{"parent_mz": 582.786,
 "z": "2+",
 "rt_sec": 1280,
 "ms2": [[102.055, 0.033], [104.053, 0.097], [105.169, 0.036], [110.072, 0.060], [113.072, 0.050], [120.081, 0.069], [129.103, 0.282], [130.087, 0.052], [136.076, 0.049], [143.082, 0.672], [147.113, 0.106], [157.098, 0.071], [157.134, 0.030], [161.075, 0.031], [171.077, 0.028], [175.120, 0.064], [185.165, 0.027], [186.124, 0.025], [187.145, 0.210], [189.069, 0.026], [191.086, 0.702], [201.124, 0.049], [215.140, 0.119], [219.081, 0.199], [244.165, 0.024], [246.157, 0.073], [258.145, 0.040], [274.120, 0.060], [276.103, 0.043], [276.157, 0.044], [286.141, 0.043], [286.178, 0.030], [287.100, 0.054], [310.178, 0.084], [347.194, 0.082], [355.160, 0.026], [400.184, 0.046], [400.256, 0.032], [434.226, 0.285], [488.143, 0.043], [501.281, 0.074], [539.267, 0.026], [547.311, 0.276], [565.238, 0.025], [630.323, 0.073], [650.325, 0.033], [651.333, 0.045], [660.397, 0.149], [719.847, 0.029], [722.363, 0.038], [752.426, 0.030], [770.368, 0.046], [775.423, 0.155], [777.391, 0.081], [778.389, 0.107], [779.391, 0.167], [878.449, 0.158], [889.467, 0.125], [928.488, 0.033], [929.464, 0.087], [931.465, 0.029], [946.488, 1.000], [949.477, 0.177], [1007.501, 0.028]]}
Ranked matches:
  SMGNDILSAEK [0.99]
Mods: none; Monoisotopic mass: 1163.5492 Da; Bond coverage: 10 of 10; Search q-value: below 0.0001; From protein: UPF0033 domain-containing protein (MMP1634, Q6LWS2); Protein positions: 133-143; Observed mass: 1163.557 Da; Residues the ladder does not order: none
Peak identities:
y1 +K	147.113
y2 +E	276.157
y3 +A	347.194
y4 +S	434.226
y5 +L	547.311
y6 +I	660.397
y7 +D	775.423
y8 +N	889.467
y9 +G	946.488
y10^2 +M	539.267
b2 +SM	219.081
b3 +G	276.103
y1-H2O	129.103
y1-NH3	130.087
y2-H2O	258.145
y9-NH3	929.464
b5-NH3	488.143
a2	191.086
MG-CO internal	161.075
MG internal	189.069
LS internal	201.124
GND internal	287.100
GNDI internal	400.184
Imm-E	102.055
Imm-M	104.053
Further peaks fit a co-eluting peptide: TLATFEAASPR/2 at m/z 582.31, with y1 175.120, b2 215.140, b3 286.178, y5 501.281, y6 630.323, y7 777.391, y9 949.477

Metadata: The study covers Nitratidesulfovibrio vulgaris str. Hildenborough and Methanococcus maripaludis S2. Sample conditions: material: whole cells; medium: CCMA medium, anaerobic, 37 °C; time: stationary phase. Proteins were proteolysed with trypsin. For these measurements the instrument was Orbitrap Exploris 480 and fragmentation was done by HCD.